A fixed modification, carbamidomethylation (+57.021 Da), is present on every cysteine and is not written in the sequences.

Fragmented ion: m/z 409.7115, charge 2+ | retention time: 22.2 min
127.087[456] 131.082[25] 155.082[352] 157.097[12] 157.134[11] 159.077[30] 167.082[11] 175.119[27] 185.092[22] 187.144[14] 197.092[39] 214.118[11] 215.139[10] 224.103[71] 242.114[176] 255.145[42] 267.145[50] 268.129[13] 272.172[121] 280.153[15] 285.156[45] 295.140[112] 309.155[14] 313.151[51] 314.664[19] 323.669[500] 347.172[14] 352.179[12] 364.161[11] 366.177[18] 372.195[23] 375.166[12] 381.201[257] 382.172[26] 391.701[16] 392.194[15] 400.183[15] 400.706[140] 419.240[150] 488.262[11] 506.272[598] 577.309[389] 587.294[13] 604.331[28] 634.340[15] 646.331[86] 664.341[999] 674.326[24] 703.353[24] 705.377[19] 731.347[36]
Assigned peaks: 664.34 y6; 506.27 y4; 323.67 y6-H2O^2+; 127.09 a2; 577.31 y5; 155.08 b2; 381.20 y7^2+; 242.11 b3; 419.24 y3; 400.71 precursor-H2O^2+; 272.17 y2; 295.14 b4-H2O; 646.33 y6-H2O; 224.10 b3-H2O; 313.15 b4; 285.16 a4; 255.15 y2-NH3; 159.08 SA internal; 175.12 y1; 382.17 b5-H2O; 131.08 SA-CO internal; 372.20 y7-H2O^2+; 185.09 PS internal; 280.15 y5-H2O^2+; 400.18 b5; 157.10 PS-CO internal; 167.08 PS-H2O internal; 214.12 a3; 488.26 y4-H2O
Call: GPSASFPR
ID confidence: 99%
PTMs: none
Monoisotopic mass: 817.4083 Da
Explained intensity: 92%
Bonds covered: 7 of 7
Neutral mass: 817.408 Da
Residues the ladder does not order: none

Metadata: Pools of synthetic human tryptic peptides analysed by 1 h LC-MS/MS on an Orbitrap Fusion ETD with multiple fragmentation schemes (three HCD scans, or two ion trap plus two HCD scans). Sample details: run type: standard. Dissociation method: HCD. No biological sample was used; the peptides were synthesised.